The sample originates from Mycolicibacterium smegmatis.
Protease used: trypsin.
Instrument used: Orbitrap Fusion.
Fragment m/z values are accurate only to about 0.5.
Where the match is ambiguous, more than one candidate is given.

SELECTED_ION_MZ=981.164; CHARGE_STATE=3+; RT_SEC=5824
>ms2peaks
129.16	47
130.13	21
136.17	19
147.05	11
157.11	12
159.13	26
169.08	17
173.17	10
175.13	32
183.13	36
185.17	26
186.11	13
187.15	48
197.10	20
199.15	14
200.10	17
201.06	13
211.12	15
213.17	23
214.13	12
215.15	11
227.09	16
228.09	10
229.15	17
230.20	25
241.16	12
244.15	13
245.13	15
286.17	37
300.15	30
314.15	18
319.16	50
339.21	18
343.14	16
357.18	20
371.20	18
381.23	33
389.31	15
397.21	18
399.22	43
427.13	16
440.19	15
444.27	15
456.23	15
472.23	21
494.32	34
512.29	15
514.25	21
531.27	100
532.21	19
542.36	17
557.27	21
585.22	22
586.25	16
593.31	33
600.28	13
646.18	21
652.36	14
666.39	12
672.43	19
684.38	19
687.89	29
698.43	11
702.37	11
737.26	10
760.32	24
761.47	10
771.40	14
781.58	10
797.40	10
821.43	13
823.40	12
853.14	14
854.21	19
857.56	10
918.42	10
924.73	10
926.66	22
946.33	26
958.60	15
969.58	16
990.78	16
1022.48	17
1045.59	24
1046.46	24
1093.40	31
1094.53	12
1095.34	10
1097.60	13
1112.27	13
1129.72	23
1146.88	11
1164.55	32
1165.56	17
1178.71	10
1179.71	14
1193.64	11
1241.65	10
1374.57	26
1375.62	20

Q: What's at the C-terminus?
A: Arginine, written R.

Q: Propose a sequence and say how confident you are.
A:
1. GEVGELVITKPLPSM[Oxidation]PIAFWNDPDGSR: confident, 99%

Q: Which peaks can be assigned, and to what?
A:
| m/z | ion |
|---|---|
| 531.27 | y5 |
| 319.16 | y3 |
| 187.15 | b2 |
| 399.22 | b8 2+ |
| 286.17 | b3 |
| 175.13 | y1 |
| 1164.55 | y10 |
| 1093.40 | y9 |
| 1374.57 | y12 |
| 946.33 | y8 |
| 159.13 | imm. W |
| 760.32 | y7 |
| 1129.72 | y20 2+ |
| 585.22 | b6 |
| 646.18 | y6 |
| 472.23 | b5 |
| 557.27 | a6 |
| 1375.62 | y12 isotope |
| 532.21 | y5 isotope |
| 684.38 | b7 |
| 1022.48 | y18 2+ |
| 169.08 | b2-H2O |
| 1165.56 | y10 isotope |
| 343.14 | b4 |
| 245.13 | y2-NH3 |
| 958.60 | y17 2+ |
| 244.15 | y2-H2O |
| 1094.53 | y9 isotope |
| 157.11 | y1-H2O |
| 666.39 | b7-H2O |
| 797.40 | b8 |